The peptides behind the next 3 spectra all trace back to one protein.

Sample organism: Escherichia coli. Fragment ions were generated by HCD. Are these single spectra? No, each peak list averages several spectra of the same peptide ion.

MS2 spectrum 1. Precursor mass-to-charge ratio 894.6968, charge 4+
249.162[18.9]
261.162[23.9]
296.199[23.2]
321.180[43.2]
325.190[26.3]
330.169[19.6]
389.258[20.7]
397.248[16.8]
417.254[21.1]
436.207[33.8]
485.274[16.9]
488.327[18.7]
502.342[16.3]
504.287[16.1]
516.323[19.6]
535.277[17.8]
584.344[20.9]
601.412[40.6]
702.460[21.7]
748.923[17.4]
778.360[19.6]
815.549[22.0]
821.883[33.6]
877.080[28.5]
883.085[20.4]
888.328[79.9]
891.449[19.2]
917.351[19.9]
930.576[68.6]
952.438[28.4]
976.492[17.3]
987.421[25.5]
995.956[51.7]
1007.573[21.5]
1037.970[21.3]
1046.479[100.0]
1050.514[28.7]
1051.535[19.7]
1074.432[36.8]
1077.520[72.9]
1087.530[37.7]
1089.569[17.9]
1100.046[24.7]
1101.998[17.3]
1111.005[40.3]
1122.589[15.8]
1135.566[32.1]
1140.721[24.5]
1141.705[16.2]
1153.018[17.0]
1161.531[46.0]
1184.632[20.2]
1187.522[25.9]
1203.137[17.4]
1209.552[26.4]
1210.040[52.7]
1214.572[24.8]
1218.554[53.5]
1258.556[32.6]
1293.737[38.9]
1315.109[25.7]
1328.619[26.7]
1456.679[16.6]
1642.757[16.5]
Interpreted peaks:
internal FL: 261.162
y3: 321.180
internal PLN: 325.190
internal TID: 330.169
b3: 389.258
y4: 436.207
internal KFLV: 488.327
b4: 502.342
y5: 535.277
b5: 601.412
b6: 702.460
y7: 778.360
b7: 815.549
y14^2: 821.883
y8: 891.449
b8: 930.576
y16^2: 952.438
y17^2: 995.956
y18-17^2: 1037.970
y18^2: 1046.479
y10: 1077.520
y19-18^2: 1101.998
y19^2: 1111.005
b10: 1140.721
y20-17^2: 1153.018
y20^2: 1161.531
y21-18^2: 1209.552
y21-17^2: 1210.040
y11: 1214.572
y21^2: 1218.554
y23-17^2: 1315.109
y12: 1328.619
y13: 1456.679
y14: 1642.757
Plausible peptides:
#1 LKFLVTIDPLNTETSNFWQNHGELNEVDSSK, 99%

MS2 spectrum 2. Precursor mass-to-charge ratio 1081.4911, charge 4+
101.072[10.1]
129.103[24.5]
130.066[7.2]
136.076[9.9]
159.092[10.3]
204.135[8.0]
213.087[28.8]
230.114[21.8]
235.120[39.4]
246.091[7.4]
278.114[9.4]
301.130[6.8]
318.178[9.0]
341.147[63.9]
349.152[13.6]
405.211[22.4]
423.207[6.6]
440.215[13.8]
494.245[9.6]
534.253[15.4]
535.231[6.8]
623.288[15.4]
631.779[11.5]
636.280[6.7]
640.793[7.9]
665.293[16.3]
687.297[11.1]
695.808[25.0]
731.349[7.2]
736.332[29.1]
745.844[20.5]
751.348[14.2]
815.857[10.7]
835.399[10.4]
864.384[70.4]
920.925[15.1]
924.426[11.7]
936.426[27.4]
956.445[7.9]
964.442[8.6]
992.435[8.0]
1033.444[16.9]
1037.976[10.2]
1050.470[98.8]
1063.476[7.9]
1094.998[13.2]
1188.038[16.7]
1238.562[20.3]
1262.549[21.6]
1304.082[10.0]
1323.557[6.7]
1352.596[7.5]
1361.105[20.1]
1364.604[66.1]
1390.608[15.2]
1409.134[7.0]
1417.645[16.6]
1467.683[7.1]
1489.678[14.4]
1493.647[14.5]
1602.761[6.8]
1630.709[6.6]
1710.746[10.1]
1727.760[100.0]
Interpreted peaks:
immonium Q: 101.072
y1-18: 129.103
immonium Y: 136.076
immonium W: 159.092
y2: 204.135
internal PD: 213.087
internal PH: 235.120
internal NM: 246.091
internal NY: 278.114
internal WN: 301.130
y3: 318.178
internal PDQ: 341.147
internal NYA: 349.152
y4: 405.211
b3: 423.207
internal PDQV: 440.215
b4: 494.245
y5: 534.253
internal WNYA: 535.231
b5: 623.288
b12^2: 631.779
y6: 665.293
b13-17^2: 687.297
b13^2: 695.808
y7: 736.332
b6: 751.348
y15^2: 815.857
y8: 835.399
y16^2: 864.384
y17^2: 920.925
b17^2: 924.426
b9: 936.426
y18^2: 956.445
y9: 964.442
b10-17: 1033.444
y19^2: 1037.976
b10: 1050.470
y20^2: 1094.998
y21^2: 1188.038
y22^2: 1238.562
b12: 1262.549
y23^2: 1304.082
y24-17^2: 1352.596
y24^2: 1361.105
y13: 1364.604
b13: 1390.608
y25-17^2: 1409.134
y25^2: 1417.645
b14: 1489.678
y14: 1493.647
b15: 1602.761
y15: 1630.709
y16-17: 1710.746
y16: 1727.760
Plausible peptides:
#1 KMYAEQGGANPDQVLNMTWNYAIPHEPSSEEVAMESNGK, 99%

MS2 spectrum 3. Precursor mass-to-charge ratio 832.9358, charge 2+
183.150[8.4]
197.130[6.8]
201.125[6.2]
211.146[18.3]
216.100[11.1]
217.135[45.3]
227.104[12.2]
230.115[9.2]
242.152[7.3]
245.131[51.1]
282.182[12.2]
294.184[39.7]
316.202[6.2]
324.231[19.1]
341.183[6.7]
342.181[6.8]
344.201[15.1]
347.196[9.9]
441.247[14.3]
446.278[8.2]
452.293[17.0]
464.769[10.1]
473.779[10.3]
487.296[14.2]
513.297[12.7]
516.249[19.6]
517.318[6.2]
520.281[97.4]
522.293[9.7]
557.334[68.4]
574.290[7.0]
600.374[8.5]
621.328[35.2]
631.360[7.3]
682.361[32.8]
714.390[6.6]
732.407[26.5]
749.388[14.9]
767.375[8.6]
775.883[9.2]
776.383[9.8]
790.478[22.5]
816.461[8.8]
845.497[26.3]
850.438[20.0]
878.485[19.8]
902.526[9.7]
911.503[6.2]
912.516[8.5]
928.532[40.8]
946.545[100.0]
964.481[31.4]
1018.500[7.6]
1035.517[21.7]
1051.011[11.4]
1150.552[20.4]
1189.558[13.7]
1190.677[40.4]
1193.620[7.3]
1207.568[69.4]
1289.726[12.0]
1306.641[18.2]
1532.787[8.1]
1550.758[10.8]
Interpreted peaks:
internal PFV: 344.201
b4: 446.278
b9-18^2: 464.769
b9^2: 473.779
b10-18^2: 513.297
internal PFVGD: 516.249
b5: 517.318
b10^2: 522.293
b6: 631.360
b7-18: 714.390
b7: 732.407
b8: 845.497
b9-18: 928.532
b9: 946.545
b11: 1190.677
b12: 1289.726
b15: 1532.787
Plausible peptides:
#1 KGFIANTLTPFVGDAN, 99%

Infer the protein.
Formate dehydrogenase-O major subunit (fdoG, P32176).

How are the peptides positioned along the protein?
LKFLVTIDPLNTETSNFWQNHGELNEVDSSK (576-606), KMYAEQGGANPDQVLNMTWNYAIPHEPSSEEVAMESNGK (662-700), KGFIANTLTPFVGDAN (985-1000).

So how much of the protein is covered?
Residue count: 86 covered of 1016 total (8%).